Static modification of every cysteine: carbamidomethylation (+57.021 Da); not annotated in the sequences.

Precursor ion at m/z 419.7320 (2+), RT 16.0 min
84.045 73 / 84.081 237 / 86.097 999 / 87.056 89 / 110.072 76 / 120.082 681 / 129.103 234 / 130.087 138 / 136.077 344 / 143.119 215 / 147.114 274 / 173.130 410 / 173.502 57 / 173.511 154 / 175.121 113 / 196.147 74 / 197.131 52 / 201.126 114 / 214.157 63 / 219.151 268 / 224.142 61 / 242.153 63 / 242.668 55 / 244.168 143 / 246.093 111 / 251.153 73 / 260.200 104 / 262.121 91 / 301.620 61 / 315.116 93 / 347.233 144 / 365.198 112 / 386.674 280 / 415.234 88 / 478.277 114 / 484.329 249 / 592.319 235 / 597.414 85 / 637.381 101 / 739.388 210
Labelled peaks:
84.081 imm K-17
86.097 imm L/I
87.056 imm N
120.082 imm F
129.103 y1-18
130.087 y1-17
147.114 y1
173.130 int(SL-28)
201.126 int(SL)
219.151 a2
246.093 int(NM)
260.200 y2
262.121 int(FN)
347.233 y3
478.277 y4
592.319 y5
739.388 y6
Peptide: VFNMSLK
Certainty: very high, 99%
Also possible: none found
Modifications: none | Elemental formula: C38H63N9O10S | Matched intensity: 62% | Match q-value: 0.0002 | Protein's organism: Saccharomyces cerevisiae | Residues whose order the peaks leave open: none

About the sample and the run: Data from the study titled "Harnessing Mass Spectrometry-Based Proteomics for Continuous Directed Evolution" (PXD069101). The sample was sourced from Saccharomyces cerevisiae. Sample details: method: nano C18 LC, Orbitrap Fusion DDA, label-free. The sample was digested using trypsin. The experiment used HCD for fragmentation.